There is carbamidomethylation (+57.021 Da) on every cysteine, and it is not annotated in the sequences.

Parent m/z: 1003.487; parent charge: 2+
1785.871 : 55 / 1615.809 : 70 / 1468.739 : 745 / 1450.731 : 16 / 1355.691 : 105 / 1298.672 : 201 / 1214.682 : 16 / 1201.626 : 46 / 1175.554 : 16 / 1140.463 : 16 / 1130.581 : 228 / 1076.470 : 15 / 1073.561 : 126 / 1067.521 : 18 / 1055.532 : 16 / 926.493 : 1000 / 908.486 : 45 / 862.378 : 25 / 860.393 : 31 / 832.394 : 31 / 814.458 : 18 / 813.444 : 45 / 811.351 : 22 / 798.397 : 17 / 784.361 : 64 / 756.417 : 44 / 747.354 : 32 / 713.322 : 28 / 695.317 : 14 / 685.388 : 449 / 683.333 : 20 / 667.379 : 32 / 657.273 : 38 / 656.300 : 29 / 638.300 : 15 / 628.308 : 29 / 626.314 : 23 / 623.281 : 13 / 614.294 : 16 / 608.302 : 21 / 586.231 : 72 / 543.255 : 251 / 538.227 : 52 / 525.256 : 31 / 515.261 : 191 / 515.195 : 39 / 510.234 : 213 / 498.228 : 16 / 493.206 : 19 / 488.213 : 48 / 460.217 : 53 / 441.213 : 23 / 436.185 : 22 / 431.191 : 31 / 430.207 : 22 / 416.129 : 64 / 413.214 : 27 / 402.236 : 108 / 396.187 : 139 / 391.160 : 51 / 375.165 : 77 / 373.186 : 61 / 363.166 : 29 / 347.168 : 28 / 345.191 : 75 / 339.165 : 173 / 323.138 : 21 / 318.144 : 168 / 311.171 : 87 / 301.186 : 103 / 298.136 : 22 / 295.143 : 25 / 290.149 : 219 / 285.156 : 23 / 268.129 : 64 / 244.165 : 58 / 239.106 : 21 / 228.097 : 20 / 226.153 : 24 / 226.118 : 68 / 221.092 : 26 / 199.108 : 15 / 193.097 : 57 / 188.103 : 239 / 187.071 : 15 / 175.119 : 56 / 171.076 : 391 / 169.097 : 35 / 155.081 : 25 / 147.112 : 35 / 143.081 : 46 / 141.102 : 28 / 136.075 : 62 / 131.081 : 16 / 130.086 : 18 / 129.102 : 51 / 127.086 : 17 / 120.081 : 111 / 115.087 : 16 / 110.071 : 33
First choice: GYP[+15.9949]GFP[+15.9949]GPAGFP[+15.9949]GAP[+15.9949]GLTGPK
Confidence: 0.60
Neutral mass: 2004.959 Da
Peak assignments:
* 120.081 = imm F
* 127.086 = internal GP-28
* 129.102 = y1-18
* 130.086 = y1-17
* 136.075 = imm Y
* 141.102 = internal PA-28
* 143.081 = internal P[+15.9949]G-28
* 147.112 = y1
* 155.081 = internal GP
* 169.097 = internal PA
* 171.076 = internal P[+15.9949]G
* 193.097 = a2
* 221.092 = b2
* 226.118 = internal GPA
* 226.153 = y2-18
* 244.165 = y2
* 268.129 = internal P[+15.9949]GP
* 301.186 = y3
* 318.144 = internal P[+15.9949]GF
* 339.165 = internal P[+15.9949]GPA
* 363.166 = a4
* 373.186 = internal PAGF
* 375.165 = internal GFP[+15.9949]G
* 391.160 = b4
* 396.187 = internal P[+15.9949]GPAG
* 402.236 = y4
* 431.191 = internal P[+15.9949]GFP[+15.9949]
* 488.213 = internal P[+15.9949]GFP[+15.9949]G
* 510.234 = a5
* 538.227 = b5
* 543.255 = internal P[+15.9949]GPAGF
* 667.379 = y7-18
* 685.388 = y7
* 756.417 = y8
* 813.444 = y9
* 908.486 = y10-18
* 926.493 = y10
* 1073.561 = y11
* 1130.581 = y12
* 1201.626 = y13
* 1298.672 = y14
* 1355.691 = y15
* 1450.731 = y16-18
* 1468.739 = y16
* 1615.809 = y17
* 1785.871 = y19

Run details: Organisms in this study: Spodoptera frugiperda and Trichoplusia ni. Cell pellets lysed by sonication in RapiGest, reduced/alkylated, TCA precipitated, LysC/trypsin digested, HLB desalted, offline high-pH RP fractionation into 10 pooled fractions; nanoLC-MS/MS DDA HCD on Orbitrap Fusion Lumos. Sample details: strain: Sf21; material: cells; extract: tryptic peptides, high pH reversed-phase prefractionated; method: MaxQuant Andromeda peak list, HCD FTMS. Proteolysis: trypsin. Note that fragments of known charge are reported as if singly charged.